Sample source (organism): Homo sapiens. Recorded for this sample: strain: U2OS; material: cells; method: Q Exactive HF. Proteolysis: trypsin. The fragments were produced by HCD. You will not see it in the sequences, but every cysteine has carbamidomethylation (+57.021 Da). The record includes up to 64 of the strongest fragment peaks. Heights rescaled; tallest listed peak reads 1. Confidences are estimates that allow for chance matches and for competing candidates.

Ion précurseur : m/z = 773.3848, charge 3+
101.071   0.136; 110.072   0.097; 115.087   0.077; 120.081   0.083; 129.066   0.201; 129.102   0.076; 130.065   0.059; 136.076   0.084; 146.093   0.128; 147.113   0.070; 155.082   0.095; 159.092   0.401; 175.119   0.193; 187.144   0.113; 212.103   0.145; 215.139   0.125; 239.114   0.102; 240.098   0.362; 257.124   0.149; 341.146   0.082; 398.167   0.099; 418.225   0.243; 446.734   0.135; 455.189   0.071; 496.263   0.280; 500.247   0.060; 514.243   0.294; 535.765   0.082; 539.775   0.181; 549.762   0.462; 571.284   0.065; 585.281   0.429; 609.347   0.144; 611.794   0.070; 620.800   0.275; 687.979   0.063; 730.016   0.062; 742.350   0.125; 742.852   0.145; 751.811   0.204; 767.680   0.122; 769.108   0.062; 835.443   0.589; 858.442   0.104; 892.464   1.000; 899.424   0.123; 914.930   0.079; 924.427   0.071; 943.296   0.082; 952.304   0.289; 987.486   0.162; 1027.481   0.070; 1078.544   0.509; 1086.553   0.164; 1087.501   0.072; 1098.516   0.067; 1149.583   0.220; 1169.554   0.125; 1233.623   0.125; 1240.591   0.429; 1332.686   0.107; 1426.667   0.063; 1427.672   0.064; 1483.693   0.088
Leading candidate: PADRTDGSVQAAAWGPELPSHR
ID confidence: strong
PTMs: none
Elemental formula: C99H152N32O33
Matched intensity: 65%
Precursor neutral mass: 2317.133 Da
Identified fragments: 175.119 is y_1; 496.263 is y_4; 609.347 is y_5; 835.443 is y_7; 418.225 is y_7^2; 892.464 is y_8; 446.734 is y_8^2; 1078.544 is y_9; 539.775 is y_9^2; 1149.583 is y_10; 899.424 is b_9; 1027.481 is b_10; 514.243 is b_10^2; 1098.516 is b_11; 549.762 is b_11^2; 1169.554 is b_12; 585.281 is b_12^2; 1240.591 is b_13; 620.800 is b_13^2; 1426.667 is b_14; 1483.693 is b_15; 742.350 is b_15^2; 212.103 is b_4-NH3^2; 611.794 is b_13-H2O^2; 155.082 is int(GP); 101.071 is Q immonium; 110.072 is H immonium; 159.092 is W immonium; 742.852 is b_15^2 13C; 1427.672 is b_14 13C